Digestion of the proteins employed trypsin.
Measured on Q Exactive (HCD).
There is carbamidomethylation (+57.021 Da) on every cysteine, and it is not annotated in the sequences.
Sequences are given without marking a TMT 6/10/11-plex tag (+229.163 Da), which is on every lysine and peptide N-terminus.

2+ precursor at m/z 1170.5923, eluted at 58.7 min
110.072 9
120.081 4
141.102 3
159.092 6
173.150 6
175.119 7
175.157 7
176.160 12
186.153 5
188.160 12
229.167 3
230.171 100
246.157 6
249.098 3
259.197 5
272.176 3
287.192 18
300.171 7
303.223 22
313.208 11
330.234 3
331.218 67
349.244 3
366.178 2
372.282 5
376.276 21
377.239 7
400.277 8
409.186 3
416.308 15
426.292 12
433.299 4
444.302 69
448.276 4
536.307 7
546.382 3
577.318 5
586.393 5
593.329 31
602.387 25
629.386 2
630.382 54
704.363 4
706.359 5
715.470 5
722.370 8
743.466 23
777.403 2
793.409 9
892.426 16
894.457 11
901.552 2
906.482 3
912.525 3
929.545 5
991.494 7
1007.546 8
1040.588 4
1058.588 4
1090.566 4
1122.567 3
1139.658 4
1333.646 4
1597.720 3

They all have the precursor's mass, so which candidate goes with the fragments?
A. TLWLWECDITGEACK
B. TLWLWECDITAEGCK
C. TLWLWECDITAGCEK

Choose B, TLWLWECDITAEGCK.

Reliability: 99%
Interpreted peaks:
| m/z | ion |
|---|---|
| 159.092 | immonium W |
| 230.171 | whole tag |
| 272.176 | int LW-CO |
| 300.171 | int LW |
| 303.223 | a1 |
| 331.218 | b1 |
| 376.276 | y1 |
| 416.308 | a2 |
| 426.292 | b2-H2O |
| 444.302 | b2 |
| 536.307 | y2 |
| 593.329 | y3 |
| 602.387 | a3 |
| 630.382 | b3 |
| 704.363 | y4-H2O |
| 715.470 | a4 |
| 722.370 | y4 |
| 743.466 | b4 |
| 793.409 | y5 |
| 894.457 | y6 |
| 901.552 | a5 |
| 929.545 | b5 |
| 1007.546 | y7 |
| 1058.588 | b6 |
| 1122.567 | y8 |
| 1333.646 | b8 |
| 1597.720 | y11 |